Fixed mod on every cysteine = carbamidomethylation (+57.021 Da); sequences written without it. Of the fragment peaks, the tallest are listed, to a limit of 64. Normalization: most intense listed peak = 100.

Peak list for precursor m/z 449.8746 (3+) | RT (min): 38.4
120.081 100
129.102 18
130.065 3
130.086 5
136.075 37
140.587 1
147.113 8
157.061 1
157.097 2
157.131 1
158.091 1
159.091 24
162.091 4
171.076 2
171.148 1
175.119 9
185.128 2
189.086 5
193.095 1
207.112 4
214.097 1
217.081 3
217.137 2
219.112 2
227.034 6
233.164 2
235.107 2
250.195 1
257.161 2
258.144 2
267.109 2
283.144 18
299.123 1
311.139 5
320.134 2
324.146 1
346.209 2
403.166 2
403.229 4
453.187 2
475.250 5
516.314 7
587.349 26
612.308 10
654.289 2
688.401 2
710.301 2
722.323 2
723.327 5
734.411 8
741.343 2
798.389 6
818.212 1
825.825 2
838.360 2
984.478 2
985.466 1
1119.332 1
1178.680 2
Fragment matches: 147.113 y1+ | 346.209 y3+ | 475.250 y4+ | 612.308 y5+ | 798.389 y6+ | 984.478 y7+ | 235.107 b2+ | 129.102 y1-H2O+ | 130.086 y1-NH3+ | 257.161 y2-H2O+ | 258.144 y2-NH3+ | 207.112 a2+ | 189.086 internal-SE-CO | 217.081 internal-SE | 267.109 internal-HE | 324.146 internal-WH | 453.187 internal-WHE | 120.081 imm F | 159.091 imm W
Shortlist:
#1 FSEWWHEAQK (confidence 99%)
Mods: none
Chemical formula: C64H82N16O17
Precursor error: -1.8 ppm
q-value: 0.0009
Protein: DNA excision repair protein ERCC-5 (ERCC5, P28715)

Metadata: The sample was sourced from Homo sapiens. Proteins were subjected to digestion with trypsin. Recorded with HCD fragmentation (instrument: Orbitrap Exploris 480).